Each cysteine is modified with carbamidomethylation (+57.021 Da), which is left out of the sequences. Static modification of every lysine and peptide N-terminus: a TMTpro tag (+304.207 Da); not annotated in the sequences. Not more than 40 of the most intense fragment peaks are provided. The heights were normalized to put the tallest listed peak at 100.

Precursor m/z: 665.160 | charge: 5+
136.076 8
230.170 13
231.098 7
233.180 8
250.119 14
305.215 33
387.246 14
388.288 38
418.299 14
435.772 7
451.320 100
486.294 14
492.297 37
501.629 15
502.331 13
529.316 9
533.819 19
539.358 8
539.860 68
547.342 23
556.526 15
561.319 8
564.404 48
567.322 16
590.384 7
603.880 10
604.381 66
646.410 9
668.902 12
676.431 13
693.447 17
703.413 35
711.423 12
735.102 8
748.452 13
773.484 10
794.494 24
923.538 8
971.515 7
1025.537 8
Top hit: IEVKEES(ph)PQS(ph)KAETELK
Assignment confidence: 99%
Next best: none in contention
Chemical formula: C115[13C]28H243N25[15N]8O50P2 | Backbone bonds with an ion: 11 of 16 | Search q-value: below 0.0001 | Taxon: Homo sapiens | Observed mass: 3320.764 Da
Fragment annotation:
int ET 231.10
intact tag 305.22
b1 418.30
y1 451.32
b4²⁺ 539.86
b2 547.34
y2 564.40
b5²⁺ 604.38
b3 646.41
b6²⁺ 668.90
y3 693.45
b7-H3PO4²⁺ 703.41
y8-H3PO4²⁺ 748.45
y4 794.49
y5 923.54

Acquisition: Derived from Homo sapiens. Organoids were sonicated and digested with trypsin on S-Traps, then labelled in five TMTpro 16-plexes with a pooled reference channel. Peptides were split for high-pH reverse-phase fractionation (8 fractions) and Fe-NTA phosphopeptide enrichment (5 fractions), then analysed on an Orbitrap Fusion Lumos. Recorded for this sample: material: cortical organoids. For digestion, trypsin was used. Instrument and fragmentation method: Orbitrap Fusion Lumos, HCD.